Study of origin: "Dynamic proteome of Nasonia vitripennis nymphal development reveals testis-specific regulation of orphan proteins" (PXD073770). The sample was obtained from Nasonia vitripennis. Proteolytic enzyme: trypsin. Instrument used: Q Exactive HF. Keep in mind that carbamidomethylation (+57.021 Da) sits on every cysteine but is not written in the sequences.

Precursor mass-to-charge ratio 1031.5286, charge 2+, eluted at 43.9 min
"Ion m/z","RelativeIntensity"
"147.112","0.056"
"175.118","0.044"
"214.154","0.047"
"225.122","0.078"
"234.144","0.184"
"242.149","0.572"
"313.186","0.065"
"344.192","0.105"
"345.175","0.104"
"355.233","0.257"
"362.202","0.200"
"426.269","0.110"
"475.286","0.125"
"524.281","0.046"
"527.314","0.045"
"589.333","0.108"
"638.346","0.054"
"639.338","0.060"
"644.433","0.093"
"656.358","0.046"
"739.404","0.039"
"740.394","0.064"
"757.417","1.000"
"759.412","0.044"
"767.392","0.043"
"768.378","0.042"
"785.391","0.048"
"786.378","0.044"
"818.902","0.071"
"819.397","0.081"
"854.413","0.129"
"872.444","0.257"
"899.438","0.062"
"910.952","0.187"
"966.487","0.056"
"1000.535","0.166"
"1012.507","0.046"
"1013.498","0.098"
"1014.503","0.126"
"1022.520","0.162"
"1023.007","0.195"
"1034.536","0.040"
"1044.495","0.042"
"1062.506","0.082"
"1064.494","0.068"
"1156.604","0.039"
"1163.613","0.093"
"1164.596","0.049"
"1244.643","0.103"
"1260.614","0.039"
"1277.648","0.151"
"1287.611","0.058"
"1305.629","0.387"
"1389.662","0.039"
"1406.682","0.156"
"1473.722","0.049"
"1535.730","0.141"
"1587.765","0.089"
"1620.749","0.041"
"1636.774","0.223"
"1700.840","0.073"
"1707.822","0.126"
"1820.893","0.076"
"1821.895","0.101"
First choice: LQLATEENYKDPANIQSK (confident)
Mods: none | Elemental formula: C89H144N24O32 | Precursor error: +2.3 ppm | Explained intensity: 83% | Bonds covered: 15 of 17 | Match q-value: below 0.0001 | Measured neutral mass: 2061.043 Da | Order not shown by the fragments: L1-Q2, P12-A13
Labelled peaks:
y1	147.112
a2	214.154
b2-NH3	225.122
y2	234.144
b2	242.149
int. QLA	313.186
y3-H2O	344.192
y3-NH3	345.175
b3	355.233
y3	362.202
b4	426.269
y4	475.286
int. PANIQ	524.281
b5	527.314
y5	589.333
b6-H2O	638.346
b6	656.358
y7-H2O	739.404
y7-NH3	740.394
y7	757.417
b7-H2O	767.392
y15 2+	854.413
y8	872.444
b8	899.438
y16 2+	910.952
y9	1000.535
prec-H2O 2+	1022.520
prec-NH3 2+	1023.007
b9-H2O	1044.495
b9	1062.506
y11-NH3	1260.614
y11	1277.648
b11-H2O	1287.611
b11	1305.629
y12-NH3	1389.662
y12	1406.682
b13	1473.722
y13	1535.730
b14	1587.765
y14	1636.774
b15	1700.840
y15	1707.822
y16	1820.893
y16 isotope	1821.895